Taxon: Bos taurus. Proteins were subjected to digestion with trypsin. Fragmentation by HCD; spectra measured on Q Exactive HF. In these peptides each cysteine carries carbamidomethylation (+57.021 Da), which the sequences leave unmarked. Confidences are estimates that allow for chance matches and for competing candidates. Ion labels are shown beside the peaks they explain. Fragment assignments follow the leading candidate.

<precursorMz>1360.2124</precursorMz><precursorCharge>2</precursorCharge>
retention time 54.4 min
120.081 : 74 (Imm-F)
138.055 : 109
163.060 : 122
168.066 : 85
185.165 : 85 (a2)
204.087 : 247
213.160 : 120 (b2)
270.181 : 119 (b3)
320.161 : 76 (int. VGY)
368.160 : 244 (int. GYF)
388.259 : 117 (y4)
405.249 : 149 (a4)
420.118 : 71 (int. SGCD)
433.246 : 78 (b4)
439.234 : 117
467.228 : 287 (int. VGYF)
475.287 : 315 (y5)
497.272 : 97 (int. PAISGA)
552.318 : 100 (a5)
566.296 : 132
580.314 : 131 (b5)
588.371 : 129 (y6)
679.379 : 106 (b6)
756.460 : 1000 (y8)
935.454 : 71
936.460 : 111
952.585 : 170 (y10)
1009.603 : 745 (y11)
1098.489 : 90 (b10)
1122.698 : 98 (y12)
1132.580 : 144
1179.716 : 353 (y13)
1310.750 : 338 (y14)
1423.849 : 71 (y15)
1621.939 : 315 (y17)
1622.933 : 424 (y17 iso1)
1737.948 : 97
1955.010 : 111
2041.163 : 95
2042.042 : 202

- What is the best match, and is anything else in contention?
  IVGYFVSGCDPTIMGIGPVPAISGALK
Confidence in the match: confident

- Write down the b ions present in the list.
  b2, b3, b4, b5, b6 and b10.

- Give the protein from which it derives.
  3-ketoacyl-CoA thiolase, mitochondrial (ACAA2, Q3T0R7), residues 279 to 305.

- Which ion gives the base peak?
  The ion y8 gives the peak at m/z 756.460; it corresponds to the last 8 residues (PAISGALK), charge 1+.

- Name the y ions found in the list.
  y4, y5, y6, y8, y10, y11, y12, y13, y14, y15 and y17.